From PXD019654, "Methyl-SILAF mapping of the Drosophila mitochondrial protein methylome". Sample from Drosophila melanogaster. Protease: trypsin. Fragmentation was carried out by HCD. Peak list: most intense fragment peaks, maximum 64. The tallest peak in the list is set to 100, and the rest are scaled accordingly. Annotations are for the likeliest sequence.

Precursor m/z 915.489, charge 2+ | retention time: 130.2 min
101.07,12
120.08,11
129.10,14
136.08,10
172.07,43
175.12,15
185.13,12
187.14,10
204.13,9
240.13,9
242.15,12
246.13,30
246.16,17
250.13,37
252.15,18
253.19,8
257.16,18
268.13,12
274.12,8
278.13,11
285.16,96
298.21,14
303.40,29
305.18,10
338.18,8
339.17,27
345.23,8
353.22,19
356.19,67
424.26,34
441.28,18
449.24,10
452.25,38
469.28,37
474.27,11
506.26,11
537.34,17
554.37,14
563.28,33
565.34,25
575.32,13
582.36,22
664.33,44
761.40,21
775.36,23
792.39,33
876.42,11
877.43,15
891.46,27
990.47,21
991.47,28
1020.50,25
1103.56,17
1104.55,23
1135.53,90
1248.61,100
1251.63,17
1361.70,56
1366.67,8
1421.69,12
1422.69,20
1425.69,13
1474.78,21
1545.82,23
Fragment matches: 204.13 (y2), 305.18 (y3), 449.24 (y5), 506.26 (y6), 563.28 (y7), 664.33 (y8), 792.39 (y9), 891.46 (y10), 1020.50 (y11), 1135.53 (y12), 1248.61 (y13), 1361.70 (y14), 1474.78 (y15), 1545.82 (y16), 172.07 (b2), 285.16 (b3), 356.19 (b4), 469.28 (b5), 582.36 (b6), 129.10 (y1-18), 775.36 (y9-17), 268.13 (b3-17), 338.18 (b4-18), 339.17 (b4-17), 452.25 (b5-17), 565.34 (b6-17), 257.16 (a3), 441.28 (a5), 554.37 (a6), 185.13 (internal-IA), 242.15 (internal-GIA), 298.21 (internal-IAL), 101.07 (Q immonium)
Match: NGIALLIDEVQTGGGSTGK (0.99)
Modified residues: none
Chemical formula: C77H132N22O29
Monoisotopic mass: 1828.9531 Da
Matched intensity: 66%
Bond coverage: 15 of 18
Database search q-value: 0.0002
Measured neutral mass: 1828.963 Da